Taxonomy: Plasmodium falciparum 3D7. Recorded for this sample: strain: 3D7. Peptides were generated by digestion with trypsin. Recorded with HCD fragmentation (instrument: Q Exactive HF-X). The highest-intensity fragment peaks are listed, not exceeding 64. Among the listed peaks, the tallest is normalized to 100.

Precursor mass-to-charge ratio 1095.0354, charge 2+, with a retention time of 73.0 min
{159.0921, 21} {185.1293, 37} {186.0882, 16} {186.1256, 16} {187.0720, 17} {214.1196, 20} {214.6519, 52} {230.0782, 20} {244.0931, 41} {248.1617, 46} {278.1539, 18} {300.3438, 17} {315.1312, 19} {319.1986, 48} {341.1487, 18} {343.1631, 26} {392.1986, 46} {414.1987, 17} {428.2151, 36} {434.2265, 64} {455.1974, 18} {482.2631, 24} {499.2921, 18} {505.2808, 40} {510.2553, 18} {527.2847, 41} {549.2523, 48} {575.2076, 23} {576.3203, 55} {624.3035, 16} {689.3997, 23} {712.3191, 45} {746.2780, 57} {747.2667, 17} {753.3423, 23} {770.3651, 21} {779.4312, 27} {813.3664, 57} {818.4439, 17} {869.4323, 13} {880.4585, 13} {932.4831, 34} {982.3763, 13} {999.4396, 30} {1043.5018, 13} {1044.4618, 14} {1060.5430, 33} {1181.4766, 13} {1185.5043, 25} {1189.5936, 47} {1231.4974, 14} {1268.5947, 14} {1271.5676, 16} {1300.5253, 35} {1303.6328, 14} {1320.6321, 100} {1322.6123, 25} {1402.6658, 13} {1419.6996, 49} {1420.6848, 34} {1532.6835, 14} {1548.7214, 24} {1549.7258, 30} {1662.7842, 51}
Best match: LAENVNEVMEQNELALNMK (near certain, 99%)
Elemental formula: C91H153N25O33S2 | Calculated monoisotopic mass: 2188.0504 Da | Precursor mass error: +2.7 ppm | Share of listed intensity explained: 51% | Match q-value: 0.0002 | Measured neutral mass: 2188.056 Da | Residues the ladder does not order: L1-A2, E3-N4, M18-K19
Identified fragments:
b_2: 185.1293
int NV-28: 186.1256
int NV: 214.1196
int EN: 244.0931
y_2: 278.1539
int AEN: 315.1312
int ENV: 343.1631
y_3: 392.1986
int AENV: 414.1987
b_4: 428.2151
a_5: 499.2921
y_4: 505.2808
b_5-17: 510.2553
b_5: 527.2847
y_5: 576.3203
b_6-17: 624.3035
y_6: 689.3997
b_7-17: 753.3423
b_7: 770.3651
y_7: 818.4439
b_8: 869.4323
y_8: 932.4831
y_9-17: 1043.5018
y_9: 1060.5430
y_10: 1189.5936
y_11: 1320.6321
y_12-17: 1402.6658
y_12: 1419.6996
y_13: 1548.7214
y_13 isotope: 1549.7258
y_14: 1662.7842